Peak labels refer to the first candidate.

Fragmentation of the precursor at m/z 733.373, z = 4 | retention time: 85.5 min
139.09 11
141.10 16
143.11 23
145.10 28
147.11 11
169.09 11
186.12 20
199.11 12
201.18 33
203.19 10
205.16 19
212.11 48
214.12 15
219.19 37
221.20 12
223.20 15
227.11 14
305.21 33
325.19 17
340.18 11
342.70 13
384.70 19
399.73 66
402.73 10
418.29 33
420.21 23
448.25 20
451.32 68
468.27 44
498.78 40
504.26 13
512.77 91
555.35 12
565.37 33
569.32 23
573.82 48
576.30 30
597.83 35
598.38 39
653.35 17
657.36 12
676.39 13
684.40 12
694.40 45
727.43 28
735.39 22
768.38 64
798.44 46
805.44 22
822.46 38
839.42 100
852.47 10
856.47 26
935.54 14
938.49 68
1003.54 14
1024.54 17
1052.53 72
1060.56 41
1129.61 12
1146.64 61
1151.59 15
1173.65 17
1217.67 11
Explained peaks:
451.32 y1
694.40 y3
822.46 y4
935.54 y5
1146.64 y7
573.82 y7^2
1217.67 y8
468.27 b1
653.35 b3
768.38 b4
839.42 b5
938.49 b6
1052.53 b7
1151.59 b8
676.39 y3-18
805.44 y4-17
402.73 y4-18^2
1129.61 y7-17
1024.54 a7
325.19 internal-PNI
Candidate peptides:
* (itraq8)-YGQDAVNVGDEGGFAPNIQENK(itraq8) (0.99)
Molecular formula: C113[13C]14H196N34[15N]2O43 | Calculated mass: 2929.4667 Da | Share of listed intensity explained: 41% | Bonds covered: 13 of 21 | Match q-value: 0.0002 | Precursor neutral mass: 2929.463 Da | Residues whose order the peaks leave open: G2-Q3, G9-F14, P16-N17, E20-N21

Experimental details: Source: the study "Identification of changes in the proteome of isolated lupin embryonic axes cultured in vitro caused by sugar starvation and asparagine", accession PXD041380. The study covers Lupinus albus and Lupinus mutabilis. Experimental condition: material: embryonic axes; time: 96 h in vitro culture; medium: Heller medium. The peptides come from proteins digested with trypsin. The peptides were measured on Q Exactive.